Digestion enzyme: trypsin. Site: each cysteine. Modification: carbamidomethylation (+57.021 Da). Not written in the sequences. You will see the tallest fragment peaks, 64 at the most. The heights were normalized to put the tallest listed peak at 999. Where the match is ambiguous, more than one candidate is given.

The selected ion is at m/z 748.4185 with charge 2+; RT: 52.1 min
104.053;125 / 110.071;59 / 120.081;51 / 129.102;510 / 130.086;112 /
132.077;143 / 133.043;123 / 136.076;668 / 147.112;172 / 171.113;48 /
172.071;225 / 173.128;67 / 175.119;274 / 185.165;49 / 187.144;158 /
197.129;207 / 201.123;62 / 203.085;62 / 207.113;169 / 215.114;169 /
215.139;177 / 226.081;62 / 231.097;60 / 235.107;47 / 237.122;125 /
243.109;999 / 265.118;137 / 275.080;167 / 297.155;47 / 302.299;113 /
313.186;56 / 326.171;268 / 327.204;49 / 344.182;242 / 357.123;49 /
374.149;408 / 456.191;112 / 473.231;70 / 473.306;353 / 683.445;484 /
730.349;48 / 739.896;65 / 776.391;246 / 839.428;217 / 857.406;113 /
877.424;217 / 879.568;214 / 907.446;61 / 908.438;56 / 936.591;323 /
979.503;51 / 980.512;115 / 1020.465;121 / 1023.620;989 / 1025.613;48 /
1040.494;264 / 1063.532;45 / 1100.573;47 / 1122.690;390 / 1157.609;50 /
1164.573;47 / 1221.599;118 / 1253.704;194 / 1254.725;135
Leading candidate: NGAMVSGPVPLPTKK
Estimated probability: 0.99
Share of listed intensity explained: 52%
Backbone bonds with an ion: 9 of 14
Neutral mass: 1494.822 Da
Identified fragments:
- b3, 243.11
- y10, 1023.62
- y1-18, 129.10
- y6, 683.45
- b4, 374.15
- y11, 1122.69
- y4, 473.31
- y9, 936.59
- b2, 172.07
- y8, 879.57
- int. PV, 197.13
- y1, 147.11
- a3, 215.11
- imm(M), 104.05
- y1-17, 130.09
- b5-17, 456.19
- precursor-17(2+), 739.90
- int. AM, 203.09
- b3-17, 226.08
- int. PTK, 327.20
- b4-17, 357.12